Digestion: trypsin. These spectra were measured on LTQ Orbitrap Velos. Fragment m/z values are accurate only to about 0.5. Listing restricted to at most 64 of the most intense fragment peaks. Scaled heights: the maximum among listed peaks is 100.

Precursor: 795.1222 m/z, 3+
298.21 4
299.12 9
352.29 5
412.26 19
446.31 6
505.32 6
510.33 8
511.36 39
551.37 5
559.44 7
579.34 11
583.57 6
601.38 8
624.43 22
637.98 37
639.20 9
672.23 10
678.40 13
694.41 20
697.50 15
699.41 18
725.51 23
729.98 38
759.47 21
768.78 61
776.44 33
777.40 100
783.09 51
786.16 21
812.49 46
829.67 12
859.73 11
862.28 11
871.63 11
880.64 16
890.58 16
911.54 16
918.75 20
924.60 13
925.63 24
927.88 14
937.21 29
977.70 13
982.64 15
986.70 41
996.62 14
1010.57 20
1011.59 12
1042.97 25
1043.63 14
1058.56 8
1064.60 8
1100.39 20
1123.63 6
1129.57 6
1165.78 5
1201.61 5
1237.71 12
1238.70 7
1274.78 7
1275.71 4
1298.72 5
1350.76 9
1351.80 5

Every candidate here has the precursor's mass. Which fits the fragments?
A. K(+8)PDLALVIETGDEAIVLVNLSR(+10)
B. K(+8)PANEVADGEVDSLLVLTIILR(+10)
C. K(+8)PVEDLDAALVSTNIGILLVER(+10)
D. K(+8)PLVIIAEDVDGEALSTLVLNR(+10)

Choose D, K(+8)PLVIIAEDVDGEALSTLVLNR(+10).

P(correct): 0.99
Fragment annotation:
  299.12 y2
  412.26 y3
  511.36 y4
  624.43 y5
  725.51 y6
  812.49 y7
  925.63 y8
  996.62 y9
  446.31 b4
  559.44 b5
  1201.61 b11
  601.38 b11(2+)
  694.41 b13(2+)
  729.98 b14(2+)
  880.64 b17(2+)
  937.21 b18(2+)
  986.70 b19(2+)
  1042.97 b20(2+)
  1100.39 b21(2+)
  777.40 b15-H2O(2+)
  871.63 b17-H2O(2+)
  977.70 b19-H2O(2+)